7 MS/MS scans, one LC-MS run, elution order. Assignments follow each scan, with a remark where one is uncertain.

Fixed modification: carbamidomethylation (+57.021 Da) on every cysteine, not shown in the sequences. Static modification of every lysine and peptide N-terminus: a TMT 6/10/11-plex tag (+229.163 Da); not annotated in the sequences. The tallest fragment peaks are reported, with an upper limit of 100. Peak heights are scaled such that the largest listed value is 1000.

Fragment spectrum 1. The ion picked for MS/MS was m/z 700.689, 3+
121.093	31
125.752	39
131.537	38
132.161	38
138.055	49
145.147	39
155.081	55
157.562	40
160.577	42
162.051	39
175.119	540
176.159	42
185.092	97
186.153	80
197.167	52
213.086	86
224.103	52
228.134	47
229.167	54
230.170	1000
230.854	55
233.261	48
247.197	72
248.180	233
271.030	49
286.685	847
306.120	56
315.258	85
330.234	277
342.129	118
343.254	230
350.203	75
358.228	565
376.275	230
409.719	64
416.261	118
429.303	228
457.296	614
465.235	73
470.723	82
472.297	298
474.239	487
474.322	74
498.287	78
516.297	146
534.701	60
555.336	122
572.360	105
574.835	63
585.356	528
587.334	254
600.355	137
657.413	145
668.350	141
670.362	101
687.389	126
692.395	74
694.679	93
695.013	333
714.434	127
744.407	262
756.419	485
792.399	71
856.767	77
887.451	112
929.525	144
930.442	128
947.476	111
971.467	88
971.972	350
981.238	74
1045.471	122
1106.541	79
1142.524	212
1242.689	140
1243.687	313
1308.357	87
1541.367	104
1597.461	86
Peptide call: QVQNGPSPDEMDIQRR picked at isotope +1
Confidence: 99%
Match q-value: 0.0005 | Species: Homo sapiens | Order not shown by the fragments: N4-G5, P6-D9, I13-R15
Fragment assignments: y1 at 175.12 | y4 at 572.36 | y4^2 at 286.69 | y5 at 687.39 | y6^2 at 409.72 | y7 at 947.48 | y7^2 at 474.24 | b1 at 358.23 | b2 at 457.30 | b3 at 585.36 | b5 at 756.42 | y4-NH3 at 555.34 | y5-NH3 at 670.36 | y7-NH3 at 930.44 | y7-H2O^2 at 465.24 | y8-NH3 at 1045.47 | y9-NH3 at 1142.52 | a1 at 330.23 | a2 at 429.30 | precursor-NH3^3 at 694.68 | GP internal at 155.08 | PS internal at 185.09 | PD internal at 213.09 | VQ internal at 228.13 | PDE internal at 342.13 | whole tag at 230.17 | precursor-NH3^3 13C at 695.01

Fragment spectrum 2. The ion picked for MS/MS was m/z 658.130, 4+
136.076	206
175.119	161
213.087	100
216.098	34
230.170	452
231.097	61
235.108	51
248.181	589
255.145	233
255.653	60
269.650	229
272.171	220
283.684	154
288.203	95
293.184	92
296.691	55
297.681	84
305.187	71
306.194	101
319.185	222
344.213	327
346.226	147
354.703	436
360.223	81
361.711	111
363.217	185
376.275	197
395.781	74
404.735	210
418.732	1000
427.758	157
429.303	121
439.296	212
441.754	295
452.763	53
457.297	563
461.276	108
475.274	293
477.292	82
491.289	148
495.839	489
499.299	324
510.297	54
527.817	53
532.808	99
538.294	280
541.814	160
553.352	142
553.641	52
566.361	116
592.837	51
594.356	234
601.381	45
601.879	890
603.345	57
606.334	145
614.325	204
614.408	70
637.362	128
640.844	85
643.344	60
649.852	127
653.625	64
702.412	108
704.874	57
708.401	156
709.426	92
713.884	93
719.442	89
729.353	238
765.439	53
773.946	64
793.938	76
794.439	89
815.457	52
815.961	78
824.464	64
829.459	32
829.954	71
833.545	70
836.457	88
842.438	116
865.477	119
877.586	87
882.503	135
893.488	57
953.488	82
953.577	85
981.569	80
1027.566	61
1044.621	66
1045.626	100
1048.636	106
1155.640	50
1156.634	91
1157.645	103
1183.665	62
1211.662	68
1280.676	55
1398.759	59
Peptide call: RFSVYVTESQPDLSGKK picked at isotope +1
Confidence: 99%
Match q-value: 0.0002 | Species: Homo sapiens | Order not shown by the fragments: R1-V4, G15-K16
Fragment assignments: y1 at 376.28 | y3^2 at 395.78 | y4 at 877.59 | y4^2 at 439.30 | y5^2 at 495.84 | y6^2 at 553.35 | y7^2 at 601.88 | y9^2 at 709.43 | y10^2 at 773.95 | y11^2 at 824.46 | y13^3 at 637.36 | b4 at 719.44 | b4^2 at 360.22 | b5 at 882.50 | b5^2 at 441.75 | b6 at 981.57 | b6^2 at 491.29 | b7^2 at 541.81 | b8 at 1211.66 | b8^2 at 606.33 | b9^2 at 649.85 | b10^2 at 713.88 | y10-NH3^2 at 765.44 | y11-H2O^2 at 815.46 | y11-NH3^2 at 815.96 | b3-NH3 at 603.35 | b4-NH3 at 702.41 | b5-NH3 at 865.48 | b7-H2O^2 at 532.81 | b9-H2O at 1280.68 | b9-H2O^2 at 640.84 | b10-H2O^2 at 704.87 | a6 at 953.58 | a8 at 1183.67 | precursor-NH3^4 at 653.63 | immonium Y at 136.08 | whole tag at 230.17

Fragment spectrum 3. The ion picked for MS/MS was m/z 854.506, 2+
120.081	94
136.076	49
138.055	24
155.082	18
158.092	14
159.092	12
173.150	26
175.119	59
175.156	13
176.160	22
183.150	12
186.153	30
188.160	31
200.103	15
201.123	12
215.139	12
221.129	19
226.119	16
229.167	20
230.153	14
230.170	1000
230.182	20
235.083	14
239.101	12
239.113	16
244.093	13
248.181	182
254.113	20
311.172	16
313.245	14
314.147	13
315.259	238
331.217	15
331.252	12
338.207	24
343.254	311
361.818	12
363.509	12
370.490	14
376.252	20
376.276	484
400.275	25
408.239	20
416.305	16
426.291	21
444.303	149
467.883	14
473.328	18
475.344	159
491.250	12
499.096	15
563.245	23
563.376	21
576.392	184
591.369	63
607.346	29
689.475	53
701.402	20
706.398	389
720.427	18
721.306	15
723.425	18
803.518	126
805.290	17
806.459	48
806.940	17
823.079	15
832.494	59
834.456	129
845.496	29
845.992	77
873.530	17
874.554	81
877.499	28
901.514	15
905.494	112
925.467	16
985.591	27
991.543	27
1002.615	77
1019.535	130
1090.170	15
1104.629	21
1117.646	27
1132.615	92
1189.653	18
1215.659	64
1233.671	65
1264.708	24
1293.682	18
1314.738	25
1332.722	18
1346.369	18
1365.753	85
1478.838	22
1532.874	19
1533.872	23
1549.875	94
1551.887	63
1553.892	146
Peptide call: ITFDQANLTVK
Confidence: 99%
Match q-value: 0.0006 | Species: Homo sapiens | Order not shown by the fragments: none
Fragment assignments: y1 at 376.28 | y2 at 475.34 | y3 at 576.39 | y4 at 689.48 | y5 at 803.52 | y6 at 874.55 | y7 at 1002.62 | y8 at 1117.65 | y9 at 1264.71 | y10 at 1365.75 | b1 at 343.25 | b2 at 444.30 | b3 at 591.37 | b4 at 706.40 | b5 at 834.46 | b6 at 905.49 | b7 at 1019.54 | b8 at 1132.62 | b9 at 1233.67 | y7-NH3 at 985.59 | b2-H2O at 426.29 | b9-H2O at 1215.66 | a1 at 315.26 | a2 at 416.31 | a3 at 563.38 | a5 at 806.46 | a6 at 877.50 | a7 at 991.54 | a8 at 1104.63 | precursor-H2O^2 at 845.50 | precursor-NH3^2 at 845.99 | QA internal at 200.10 | TV internal at 201.12 | LT internal at 215.14 | DQ internal at 244.09 | QAN internal at 314.15 | immonium F at 120.08 | whole tag at 230.17

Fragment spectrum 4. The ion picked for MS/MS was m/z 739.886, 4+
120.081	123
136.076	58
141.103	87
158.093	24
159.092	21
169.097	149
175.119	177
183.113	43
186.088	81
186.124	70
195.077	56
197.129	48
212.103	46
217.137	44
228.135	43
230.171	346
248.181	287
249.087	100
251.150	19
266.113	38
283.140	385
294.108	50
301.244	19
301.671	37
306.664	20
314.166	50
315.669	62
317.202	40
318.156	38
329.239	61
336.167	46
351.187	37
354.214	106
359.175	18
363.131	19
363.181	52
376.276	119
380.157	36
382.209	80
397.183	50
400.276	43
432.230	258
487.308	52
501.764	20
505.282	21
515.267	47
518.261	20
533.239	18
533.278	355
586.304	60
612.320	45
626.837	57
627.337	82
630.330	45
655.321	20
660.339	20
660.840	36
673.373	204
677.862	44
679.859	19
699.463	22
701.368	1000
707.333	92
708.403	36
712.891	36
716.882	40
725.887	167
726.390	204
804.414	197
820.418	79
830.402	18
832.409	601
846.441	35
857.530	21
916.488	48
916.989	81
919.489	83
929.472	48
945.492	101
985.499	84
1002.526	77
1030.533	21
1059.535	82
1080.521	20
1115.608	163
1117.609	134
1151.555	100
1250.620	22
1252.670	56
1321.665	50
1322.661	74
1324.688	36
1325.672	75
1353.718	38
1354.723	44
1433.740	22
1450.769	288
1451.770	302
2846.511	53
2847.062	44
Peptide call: SDTPAMLNPANVPTHLM[+15.9949]VLCCVLR picked at isotope +2
Confidence: 75%
Close rivals: SDTPAMLNPAN[+0.9840]VPTHLM[+15.9949]VLCCVLR picked at isotope +1 (prob. 5%)
Fragment assignments (first sequence): y1 at 175.12 | y5 at 707.33 | y6 at 820.42 | y7 at 919.49 | b1 at 317.20 | b2 at 432.23 | b3 at 533.28 | b4 at 630.33 | b5 at 701.37 | b6 at 832.41 | b7 at 945.49 | b8 at 1059.54 | y1-NH3 at 158.09 | y8-CH4SO at 1002.53 | y9-CH4SO at 1115.61 | y10-CH4SO at 1252.67 | y11-CH4SO at 1353.72 | y12-CH4SO at 1450.77 | b3-H2O at 515.27 | b4-H2O at 612.32 | a3 at 505.28 | a5 at 673.37 | a6 at 804.41 | precursor^3 at 985.50 | NPA internal at 283.14 | PTH-H2O internal at 318.16 | PTH internal at 336.17 | MLN internal at 359.18 | PANV internal at 382.21 | NPAN internal at 397.18 | whole tag at 230.17 | y11-CH4SO 13C at 1354.72 | y12-CH4SO 13C at 1451.77

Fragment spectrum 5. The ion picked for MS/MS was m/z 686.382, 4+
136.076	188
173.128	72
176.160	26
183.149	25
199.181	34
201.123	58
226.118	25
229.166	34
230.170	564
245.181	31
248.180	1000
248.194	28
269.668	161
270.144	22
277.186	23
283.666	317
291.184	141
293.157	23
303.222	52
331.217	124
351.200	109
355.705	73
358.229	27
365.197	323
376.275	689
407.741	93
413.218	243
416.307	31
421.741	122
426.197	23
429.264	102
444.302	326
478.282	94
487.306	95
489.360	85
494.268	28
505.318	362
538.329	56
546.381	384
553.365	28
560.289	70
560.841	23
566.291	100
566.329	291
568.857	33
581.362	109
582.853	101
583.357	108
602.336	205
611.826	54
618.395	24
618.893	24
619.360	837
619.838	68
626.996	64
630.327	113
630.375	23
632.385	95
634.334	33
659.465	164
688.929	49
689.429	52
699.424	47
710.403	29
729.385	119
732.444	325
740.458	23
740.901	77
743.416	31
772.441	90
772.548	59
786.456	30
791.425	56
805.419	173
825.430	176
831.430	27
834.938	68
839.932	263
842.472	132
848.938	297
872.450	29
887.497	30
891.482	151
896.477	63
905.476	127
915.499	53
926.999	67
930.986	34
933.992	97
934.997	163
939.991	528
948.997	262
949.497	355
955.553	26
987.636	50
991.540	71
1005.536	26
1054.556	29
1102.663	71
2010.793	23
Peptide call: TLHEDLSGRLEESLSIINEK picked at isotope +1
Confidence: 99%
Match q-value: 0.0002 | Species: Homo sapiens | Order not shown by the fragments: L6-R9, L10-E11
Fragment assignments: y1 at 376.28 | y2 at 505.32 | y3 at 619.36 | y4 at 732.44 | b1 at 331.22 | b2 at 444.30 | b3 at 581.36 | b3^2 at 291.18 | b4 at 710.40 | b4^2 at 355.71 | b5 at 825.43 | b5^2 at 413.22 | b9^2 at 619.84 | b11^2 at 740.90 | b11^3 at 494.27 | b12^2 at 805.42 | b13^2 at 848.94 | b13^3 at 566.29 | b14^2 at 905.48 | b15^2 at 949.00 | b16^2 at 1005.54 | y2-H2O at 487.31 | y3-NH3 at 602.34 | y11-H2O^2 at 743.42 | b13-H2O^2 at 839.93 | b14-H2O^2 at 896.48 | b15-H2O^2 at 939.99 | a1 at 303.22 | a2 at 416.31 | a3 at 553.37 | LS-CO internal at 173.13 | LS internal at 201.12 | whole tag at 230.17 | b15^2 13C at 949.50

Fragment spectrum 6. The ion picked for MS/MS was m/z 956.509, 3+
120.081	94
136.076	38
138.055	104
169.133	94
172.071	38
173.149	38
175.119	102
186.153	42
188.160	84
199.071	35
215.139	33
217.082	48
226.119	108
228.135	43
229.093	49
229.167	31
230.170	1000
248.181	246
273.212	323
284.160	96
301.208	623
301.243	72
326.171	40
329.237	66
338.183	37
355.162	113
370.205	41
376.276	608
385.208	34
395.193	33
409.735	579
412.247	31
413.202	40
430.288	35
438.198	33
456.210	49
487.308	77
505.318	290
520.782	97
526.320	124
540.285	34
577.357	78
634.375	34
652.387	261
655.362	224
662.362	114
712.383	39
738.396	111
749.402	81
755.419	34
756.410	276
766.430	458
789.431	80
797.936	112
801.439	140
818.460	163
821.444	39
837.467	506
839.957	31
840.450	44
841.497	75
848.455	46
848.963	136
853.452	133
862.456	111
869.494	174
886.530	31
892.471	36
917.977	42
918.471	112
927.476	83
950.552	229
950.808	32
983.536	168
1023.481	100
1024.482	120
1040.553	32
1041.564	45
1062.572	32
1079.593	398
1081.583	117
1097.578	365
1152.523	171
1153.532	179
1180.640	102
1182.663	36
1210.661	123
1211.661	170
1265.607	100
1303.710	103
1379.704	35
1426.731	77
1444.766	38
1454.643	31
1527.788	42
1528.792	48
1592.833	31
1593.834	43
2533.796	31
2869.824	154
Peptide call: APQETLNGGITDM[+15.9949]LTELANFEK picked at isotope +1
Confidence: 90%
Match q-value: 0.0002 | Species: Homo sapiens | Order not shown by the fragments: P2-Q3, T11-D12, M13-L14
Fragment assignments: y1 at 376.28 | y2 at 505.32 | y3 at 652.39 | y4 at 766.43 | y5 at 837.47 | y6 at 950.55 | y7 at 1079.59 | y8 at 1180.64 | b1 at 301.21 | b3 at 526.32 | b4 at 655.36 | b5 at 756.41 | b6 at 869.49 | b7 at 983.54 | b8 at 1040.55 | b9 at 1097.58 | b10 at 1210.66 | b12 at 1426.73 | y2-H2O at 487.31 | y3-H2O at 634.38 | y4-NH3 at 749.40 | y7-NH3 at 1062.57 | y12-CH4SO at 1592.83 | b5-H2O at 738.40 | a1 at 273.21 | a6 at 841.50 | a10 at 1182.66 | NG internal at 172.07 | TD-H2O internal at 199.07 | TL internal at 215.14 | TD internal at 217.08 | PQ internal at 226.12 | LN internal at 228.14 | NGG internal at 229.09 | PQE internal at 355.16 | PQET internal at 456.21 | immonium F at 120.08 | whole tag at 230.17 | b8 13C at 1041.56 | b10 13C at 1211.66 | y12-CH4SO 13C at 1593.83

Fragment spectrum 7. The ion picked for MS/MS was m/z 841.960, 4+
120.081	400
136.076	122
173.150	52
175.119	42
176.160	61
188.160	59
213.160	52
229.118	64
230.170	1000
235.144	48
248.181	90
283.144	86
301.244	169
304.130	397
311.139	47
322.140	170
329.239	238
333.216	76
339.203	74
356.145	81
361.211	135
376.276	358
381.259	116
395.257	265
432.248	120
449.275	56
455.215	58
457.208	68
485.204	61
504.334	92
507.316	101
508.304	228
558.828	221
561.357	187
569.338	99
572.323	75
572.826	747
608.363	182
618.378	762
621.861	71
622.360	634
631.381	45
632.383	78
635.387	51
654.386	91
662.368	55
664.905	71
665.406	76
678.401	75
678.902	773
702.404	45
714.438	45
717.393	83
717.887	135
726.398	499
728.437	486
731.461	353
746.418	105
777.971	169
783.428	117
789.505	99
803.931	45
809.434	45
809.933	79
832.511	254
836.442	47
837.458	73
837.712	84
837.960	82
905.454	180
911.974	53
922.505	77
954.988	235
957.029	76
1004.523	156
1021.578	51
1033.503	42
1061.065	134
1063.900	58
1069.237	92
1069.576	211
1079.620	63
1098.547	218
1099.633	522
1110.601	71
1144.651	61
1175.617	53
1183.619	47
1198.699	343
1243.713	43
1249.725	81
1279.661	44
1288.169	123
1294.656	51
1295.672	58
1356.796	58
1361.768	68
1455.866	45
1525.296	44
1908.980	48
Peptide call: MAKPEEVLVVENDQGEVVREFMK picked at isotope +1
Confidence: 99%
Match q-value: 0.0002 | Species: Homo sapiens | Order not shown by the fragments: P4-E5, E11-D13, G15-E16, V17-R19
Fragment assignments: y1 at 376.28 | y2 at 507.32 | y3 at 654.39 | y4 at 783.43 | y7^2 at 569.34 | y9^2 at 662.37 | y10^2 at 726.40 | y13^2 at 905.45 | y14 at 1908.98 | y14^2 at 954.99 | y15^2 at 1004.52 | y16^2 at 1061.07 | y17^2 at 1110.60 | y20^2 at 1288.17 | b1 at 361.21 | b2 at 432.25 | b3 at 789.51 | b3^2 at 395.26 | b5^2 at 508.30 | b6 at 1144.65 | b6^2 at 572.83 | b7 at 1243.71 | b7^2 at 622.36 | b8 at 1356.80 | b8^2 at 678.90 | b9 at 1455.87 | b9^2 at 728.44 | b10^2 at 777.97 | b13^2 at 957.03 | y5-NH3 at 922.51 | y6-NH3 at 1021.58 | y10-H2O^2 at 717.39 | y10-NH3^2 at 717.89 | y20-NH3^2 at 1279.66 | a1 at 333.22 | precursor-NH3^4 at 837.46 | VL internal at 213.16 | EV internal at 229.12 | PEE internal at 356.15 | PEEV internal at 455.22 | immonium F at 120.08 | whole tag at 230.17 | precursor-NH3^4 13C at 837.71 | precursor-NH3^4 13C2 at 837.96

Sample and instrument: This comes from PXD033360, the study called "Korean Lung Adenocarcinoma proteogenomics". Biological source: Homo sapiens. The sample: material: lung tissue; clinical group: never-smoker lung adenocarcinoma without EGFR or ALK alteration; extract: tryptic peptides, high-pH reversed-phase fraction, global proteome; fraction: 15. Protease used: trypsin. Instrument = Q Exactive; fragmentation = HCD.